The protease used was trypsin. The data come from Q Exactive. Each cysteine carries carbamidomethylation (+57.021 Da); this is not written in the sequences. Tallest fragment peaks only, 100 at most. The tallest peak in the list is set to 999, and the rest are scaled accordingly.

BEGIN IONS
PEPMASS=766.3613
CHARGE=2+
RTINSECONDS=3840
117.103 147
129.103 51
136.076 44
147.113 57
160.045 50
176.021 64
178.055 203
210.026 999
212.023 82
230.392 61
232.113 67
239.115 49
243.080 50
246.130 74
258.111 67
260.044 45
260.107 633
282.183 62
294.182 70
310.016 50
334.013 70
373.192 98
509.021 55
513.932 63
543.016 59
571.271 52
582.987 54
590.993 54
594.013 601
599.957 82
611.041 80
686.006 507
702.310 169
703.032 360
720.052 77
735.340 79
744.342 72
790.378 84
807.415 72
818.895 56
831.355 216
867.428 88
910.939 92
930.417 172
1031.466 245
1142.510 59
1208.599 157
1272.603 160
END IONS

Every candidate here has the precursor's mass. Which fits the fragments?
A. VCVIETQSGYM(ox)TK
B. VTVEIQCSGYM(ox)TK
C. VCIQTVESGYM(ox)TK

C
In terms of matched b and y ions, the counts are 4 for A, 2 for B and 8 for C.

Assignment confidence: 99%
Peaks accounted for: y1 = 147.113, y6 = 702.310, y7 = 831.355, y8 = 930.417, y9 = 1031.466, y11 = 1272.603, b2 = 260.107, b3 = 373.192, y1-H2O = 129.103, y10-NH3 = 1142.510, y10-H2O++ = 571.271, a2 = 232.113, immonium Y = 136.076